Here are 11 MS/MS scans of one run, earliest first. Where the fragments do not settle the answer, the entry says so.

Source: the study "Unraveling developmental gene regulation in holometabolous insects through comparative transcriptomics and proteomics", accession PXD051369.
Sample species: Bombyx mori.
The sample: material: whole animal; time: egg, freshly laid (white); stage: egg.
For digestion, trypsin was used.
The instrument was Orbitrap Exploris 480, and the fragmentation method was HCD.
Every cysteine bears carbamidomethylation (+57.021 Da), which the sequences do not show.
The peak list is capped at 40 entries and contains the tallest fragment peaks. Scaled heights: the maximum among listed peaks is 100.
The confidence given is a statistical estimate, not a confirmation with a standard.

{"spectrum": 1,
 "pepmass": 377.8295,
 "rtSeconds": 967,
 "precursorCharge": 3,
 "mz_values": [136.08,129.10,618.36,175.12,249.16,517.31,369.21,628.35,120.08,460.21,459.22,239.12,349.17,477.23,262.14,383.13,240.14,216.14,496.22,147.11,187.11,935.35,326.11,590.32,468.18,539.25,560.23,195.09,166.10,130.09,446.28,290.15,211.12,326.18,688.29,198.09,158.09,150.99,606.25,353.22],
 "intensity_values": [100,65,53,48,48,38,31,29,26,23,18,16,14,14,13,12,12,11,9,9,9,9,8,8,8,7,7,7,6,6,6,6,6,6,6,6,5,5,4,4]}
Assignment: no peptide assigned

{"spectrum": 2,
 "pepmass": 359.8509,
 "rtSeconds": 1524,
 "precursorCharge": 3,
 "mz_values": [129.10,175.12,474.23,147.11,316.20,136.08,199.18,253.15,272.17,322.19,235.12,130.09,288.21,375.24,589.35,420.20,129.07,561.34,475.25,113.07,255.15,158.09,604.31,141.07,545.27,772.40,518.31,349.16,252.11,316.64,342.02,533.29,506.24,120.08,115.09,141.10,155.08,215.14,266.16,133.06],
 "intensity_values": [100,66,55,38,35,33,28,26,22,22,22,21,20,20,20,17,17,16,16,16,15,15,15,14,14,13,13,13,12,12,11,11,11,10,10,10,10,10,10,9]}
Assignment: APHNLADSPR, 90%
Modified residues: none
Assigned peaks:
- 175.12: y1
- 272.17: y2
- 474.23: y4
- 545.27: y5
- 772.40: y7
- 420.20: b4
- 533.29: b5
- 158.09: y1-17
- 255.15: y2-17
- 141.10: a2
- 349.16: int(PHN)

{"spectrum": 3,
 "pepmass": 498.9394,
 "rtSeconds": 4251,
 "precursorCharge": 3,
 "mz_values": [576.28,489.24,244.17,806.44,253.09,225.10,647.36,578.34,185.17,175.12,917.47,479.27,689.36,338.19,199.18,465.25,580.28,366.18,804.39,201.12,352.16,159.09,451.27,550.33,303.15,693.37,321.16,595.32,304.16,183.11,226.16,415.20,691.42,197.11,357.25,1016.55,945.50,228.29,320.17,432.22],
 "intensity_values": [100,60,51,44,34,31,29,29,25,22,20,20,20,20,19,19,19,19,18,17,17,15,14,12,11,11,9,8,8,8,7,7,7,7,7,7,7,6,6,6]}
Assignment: IIDHVLDISGQER, 99%
Modified residues: none; Cleavage: one end was not made by the enzyme
Assigned peaks:
- 175.12: y1
- 304.16: y2
- 432.22: y3
- 489.24: y4
- 576.28: y5
- 689.36: y6
- 804.39: y7
- 917.47: y8
- 1016.55: y9
- 479.27: b4
- 578.34: b5
- 691.42: b6
- 806.44: b7
- 415.20: y3-17
- 199.18: a2
- 550.33: a5
- 183.11: int(IS-18)
- 201.12: int(IS)
- 225.10: int(DH-28)
- 253.09: int(DH)
- 352.16: int(DHV)
- 366.18: int(IDH)
- 465.25: int(IDHV)

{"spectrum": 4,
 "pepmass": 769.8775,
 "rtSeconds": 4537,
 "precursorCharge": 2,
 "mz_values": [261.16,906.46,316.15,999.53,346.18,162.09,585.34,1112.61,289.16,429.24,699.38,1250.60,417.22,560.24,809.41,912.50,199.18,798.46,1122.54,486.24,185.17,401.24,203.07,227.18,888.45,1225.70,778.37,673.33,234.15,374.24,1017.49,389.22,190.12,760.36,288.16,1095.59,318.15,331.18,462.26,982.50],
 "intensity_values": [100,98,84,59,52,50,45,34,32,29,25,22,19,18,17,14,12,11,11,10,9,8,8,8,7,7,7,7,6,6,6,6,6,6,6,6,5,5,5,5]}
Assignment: (+26.02)-VYGASEPPSYDLSK, 90%
Modified residues: an acetaldehyde adduct on the N-terminus
Assigned peaks:
- 234.15: y2
- 462.26: y4
- 809.41: y7
- 906.46: y8
- 1122.54: y10
- 1250.60: y12
- 289.16: b2
- 346.18: b3
- 417.22: b4
- 888.45: y8-18
- 1017.49: y9-18
- 486.24: b5-18
- 261.16: a2
- 389.22: a4
- 316.15: int(DLS)
- 560.24: int(PPSYD)

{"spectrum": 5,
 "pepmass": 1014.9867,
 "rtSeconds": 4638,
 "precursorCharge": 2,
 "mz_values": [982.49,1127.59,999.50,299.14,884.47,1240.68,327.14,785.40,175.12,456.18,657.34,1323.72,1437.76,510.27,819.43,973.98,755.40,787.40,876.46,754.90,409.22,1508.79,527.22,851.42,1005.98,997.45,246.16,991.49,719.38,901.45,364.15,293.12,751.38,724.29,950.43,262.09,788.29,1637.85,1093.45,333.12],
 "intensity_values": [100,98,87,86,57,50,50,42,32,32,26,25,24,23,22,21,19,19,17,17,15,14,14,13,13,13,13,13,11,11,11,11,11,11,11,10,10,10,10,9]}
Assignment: YYEANM(+15.99)IKDVQFTYAR selected as M+1, 99%
Modified residues: oxidation on M6
Assigned peaks:
- 175.12: y1
- 246.16: y2
- 409.22: y3
- 510.27: y4
- 657.34: y5
- 785.40: y6
- 884.47: y7
- 999.50: y8
- 1127.59: y9
- 1240.68: y10
- 751.38: y12^2
- 851.42: y14^2
- 327.14: b2
- 456.18: b3
- 527.22: b4
- 1323.72: y11-64
- 1437.76: y12-64
- 719.38: y12-64^2
- 1508.79: y13-64
- 1637.85: y14-64
- 819.43: y14-64^2
- 299.14: a2
- 982.49: parent-64^2
- 1005.98: parent-17^2
- 262.09: int(NM(+15.99))
- 293.12: int(YE)
- 333.12: int(ANM(+15.99))
- 364.15: int(YEA)

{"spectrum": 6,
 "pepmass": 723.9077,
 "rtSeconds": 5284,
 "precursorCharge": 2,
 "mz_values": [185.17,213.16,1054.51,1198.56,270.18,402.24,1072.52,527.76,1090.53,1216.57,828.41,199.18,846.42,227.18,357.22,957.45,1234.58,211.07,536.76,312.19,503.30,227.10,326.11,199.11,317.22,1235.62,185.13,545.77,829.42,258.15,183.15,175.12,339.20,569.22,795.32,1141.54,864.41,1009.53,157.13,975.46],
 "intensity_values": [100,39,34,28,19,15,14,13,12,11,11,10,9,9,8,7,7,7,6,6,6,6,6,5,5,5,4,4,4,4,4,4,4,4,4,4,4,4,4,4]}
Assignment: ILEYNLQGIPTGK selected as M+1, 35%
Assigned peaks:
- 402.24: y4
- 227.18: b2
- 199.18: a2

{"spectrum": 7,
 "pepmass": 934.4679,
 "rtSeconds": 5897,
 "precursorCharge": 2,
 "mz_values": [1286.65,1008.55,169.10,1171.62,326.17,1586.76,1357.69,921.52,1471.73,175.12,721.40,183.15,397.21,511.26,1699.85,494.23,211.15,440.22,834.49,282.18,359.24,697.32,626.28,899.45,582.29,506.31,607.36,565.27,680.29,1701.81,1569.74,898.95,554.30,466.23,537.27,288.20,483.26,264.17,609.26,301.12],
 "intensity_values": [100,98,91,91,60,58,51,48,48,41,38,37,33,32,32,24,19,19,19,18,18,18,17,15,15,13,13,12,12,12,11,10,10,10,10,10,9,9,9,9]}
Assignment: APLDNADYSSINTFALR, 99%
Modified residues: none; Cleavage: one end was not made by the enzyme
Assigned peaks:
- 175.12: y1
- 288.20: y2
- 359.24: y3
- 506.31: y4
- 607.36: y5
- 721.40: y6
- 834.49: y7
- 921.52: y8
- 1008.55: y9
- 1171.62: y10
- 1286.65: y11
- 1357.69: y12
- 1471.73: y13
- 1586.76: y14
- 1699.85: y15
- 898.95: y16^2
- 169.10: b2
- 282.18: b3
- 397.21: b4
- 511.26: b5
- 582.29: b6
- 697.32: b7
- 1569.74: y14-17
- 264.17: b3-18
- 494.23: b5-17
- 565.27: b6-17
- 680.29: b7-17
- 483.26: a5
- 554.30: a6
- 183.15: int(PL-28)
- 211.15: int(PL)
- 301.12: int(DNA)
- 326.17: int(PLD)
- 440.22: int(PLDN)
- 626.28: int(PLDNAD)
- 899.45: y16^2 isotope

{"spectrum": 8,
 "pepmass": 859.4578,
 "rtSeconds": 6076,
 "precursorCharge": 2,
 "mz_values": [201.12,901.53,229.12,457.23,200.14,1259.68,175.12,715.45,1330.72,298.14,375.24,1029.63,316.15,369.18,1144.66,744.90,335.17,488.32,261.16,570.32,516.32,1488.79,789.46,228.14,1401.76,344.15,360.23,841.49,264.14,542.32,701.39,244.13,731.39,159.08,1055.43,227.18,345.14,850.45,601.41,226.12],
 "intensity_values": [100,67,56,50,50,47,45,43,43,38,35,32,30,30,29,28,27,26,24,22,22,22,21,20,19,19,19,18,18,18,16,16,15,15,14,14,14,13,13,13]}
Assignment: DLSAADDKWNIISLR selected as M+1, 99%
Modified residues: none
Assigned peaks:
- 175.12: y1
- 375.24: y3
- 488.32: y4
- 601.41: y5
- 715.45: y6
- 901.53: y7
- 1029.63: y8
- 1144.66: y9
- 1259.68: y10
- 1330.72: y11
- 1401.76: y12
- 701.39: y12^2
- 1488.79: y13
- 744.90: y13^2
- 229.12: b2
- 316.15: b3
- 298.14: b3-18
- 369.18: b4-18
- 201.12: a2
- 850.45: parent-17^2
- 159.08: int(SA)
- 200.14: int(NI-28)
- 227.18: int(II)
- 228.14: int(NI)
- 244.13: int(DK)
- 345.14: int(SAAD)

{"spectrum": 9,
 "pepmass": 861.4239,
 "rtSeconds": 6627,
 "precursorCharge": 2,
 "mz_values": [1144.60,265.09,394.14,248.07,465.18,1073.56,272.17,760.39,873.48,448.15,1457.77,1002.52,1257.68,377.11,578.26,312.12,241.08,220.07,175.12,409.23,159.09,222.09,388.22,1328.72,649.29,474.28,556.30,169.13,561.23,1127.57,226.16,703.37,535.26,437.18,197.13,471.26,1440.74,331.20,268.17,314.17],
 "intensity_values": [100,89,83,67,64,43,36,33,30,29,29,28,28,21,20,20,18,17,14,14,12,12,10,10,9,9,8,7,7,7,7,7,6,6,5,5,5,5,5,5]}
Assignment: unknown

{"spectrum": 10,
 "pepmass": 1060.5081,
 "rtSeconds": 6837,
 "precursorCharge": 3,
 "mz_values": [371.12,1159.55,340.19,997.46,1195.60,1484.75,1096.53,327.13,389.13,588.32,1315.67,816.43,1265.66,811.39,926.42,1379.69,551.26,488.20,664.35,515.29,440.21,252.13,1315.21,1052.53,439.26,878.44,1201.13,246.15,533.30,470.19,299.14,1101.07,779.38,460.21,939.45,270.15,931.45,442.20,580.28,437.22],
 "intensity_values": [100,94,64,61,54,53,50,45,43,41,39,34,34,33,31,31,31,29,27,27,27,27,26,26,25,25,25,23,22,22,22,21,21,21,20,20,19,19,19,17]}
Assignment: none found

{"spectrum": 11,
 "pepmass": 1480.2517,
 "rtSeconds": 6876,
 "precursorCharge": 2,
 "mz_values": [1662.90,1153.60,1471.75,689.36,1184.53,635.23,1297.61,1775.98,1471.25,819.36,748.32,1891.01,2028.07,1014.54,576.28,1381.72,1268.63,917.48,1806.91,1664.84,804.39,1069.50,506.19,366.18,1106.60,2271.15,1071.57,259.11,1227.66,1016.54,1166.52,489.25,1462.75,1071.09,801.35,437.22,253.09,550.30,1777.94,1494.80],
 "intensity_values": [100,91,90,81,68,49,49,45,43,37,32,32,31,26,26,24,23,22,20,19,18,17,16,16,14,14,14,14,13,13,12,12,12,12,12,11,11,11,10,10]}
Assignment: (+42.01)-FSNDEIALHDLPAIIDHVLDISGQER, 85%
Modified residues: acetylation on the N-terminus
Assigned peaks:
- 489.25: y4
- 576.28: y5
- 689.36: y6
- 804.39: y7
- 917.48: y8
- 1016.54: y9
- 1153.60: y10
- 1268.63: y11
- 1381.72: y12
- 1494.80: y13
- 1662.90: y15
- 1775.98: y16
- 1891.01: y17
- 2028.07: y18
- 1014.54: y18^2
- 1071.09: y19^2
- 1106.60: y20^2
- 1227.66: y22^2
- 506.19: b4
- 635.23: b5
- 748.32: b6
- 819.36: b7
- 1069.50: b9
- 1184.53: b10
- 1297.61: b11
- 1806.91: b16
- 2271.15: b20
- 259.11: b2-18
- 801.35: b7-18
- 1166.52: b10-18
- 1471.25: parent-18^2
- 253.09: int(HD)
- 366.18: int(LHD)
- 437.22: int(ALHD)
- 1471.75: parent-18^2 isotope